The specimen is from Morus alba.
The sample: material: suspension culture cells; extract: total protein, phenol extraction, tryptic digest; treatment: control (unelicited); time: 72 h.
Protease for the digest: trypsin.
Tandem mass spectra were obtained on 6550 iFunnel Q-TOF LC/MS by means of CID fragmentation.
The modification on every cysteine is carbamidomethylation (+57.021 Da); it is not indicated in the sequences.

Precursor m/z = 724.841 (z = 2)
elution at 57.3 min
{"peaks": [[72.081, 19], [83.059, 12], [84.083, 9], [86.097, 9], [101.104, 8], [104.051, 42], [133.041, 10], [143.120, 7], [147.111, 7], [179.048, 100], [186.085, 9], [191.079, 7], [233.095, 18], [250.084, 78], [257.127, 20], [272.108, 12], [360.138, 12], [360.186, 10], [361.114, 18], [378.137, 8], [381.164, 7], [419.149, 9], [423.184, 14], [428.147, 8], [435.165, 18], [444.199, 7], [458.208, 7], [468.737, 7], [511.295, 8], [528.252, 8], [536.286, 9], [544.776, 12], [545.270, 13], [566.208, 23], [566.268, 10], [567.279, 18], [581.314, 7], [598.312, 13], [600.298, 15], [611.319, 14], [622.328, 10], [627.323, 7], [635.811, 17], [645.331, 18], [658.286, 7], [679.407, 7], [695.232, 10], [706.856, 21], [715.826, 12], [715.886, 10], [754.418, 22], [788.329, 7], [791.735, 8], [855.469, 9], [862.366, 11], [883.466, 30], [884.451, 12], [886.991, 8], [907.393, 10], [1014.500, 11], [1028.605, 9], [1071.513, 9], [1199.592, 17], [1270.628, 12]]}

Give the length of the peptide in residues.
Peptide length = 13 residues.

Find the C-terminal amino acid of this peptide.
Cysteine [C].

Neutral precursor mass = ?
1447.667 Da, which is the difference m/z − 1.00728 multiplied by 2.

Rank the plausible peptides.
LIHFSGVEMGQAC, 99%

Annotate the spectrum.
y1 +C 179.048 | y2 +A 250.084 | y3 +Q 378.137 | y4 +G 435.165 | y5 +M 566.208 | b4 511.295 | b7 +SGV 754.418 | b8 +E 883.466 | b9 +M 1014.500 | b10 +G 1071.513 | b11 +Q 1199.592 | b11 2+ 600.298 | b12 +A 1270.628 | b12 2+ 635.811 | y3-NH3 361.114 | a8 855.469 | parent-H2O 2+ 715.826 | int. GQ 186.085 | Imm-V 72.081 | Imm-L/I 86.097 | Imm-M 104.051 | Imm-C(cam) 133.041

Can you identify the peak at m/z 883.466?
The peak at m/z 883.466 is assigned to b8, which represents the first 8 residues (LIHFSGVE), charge 1+.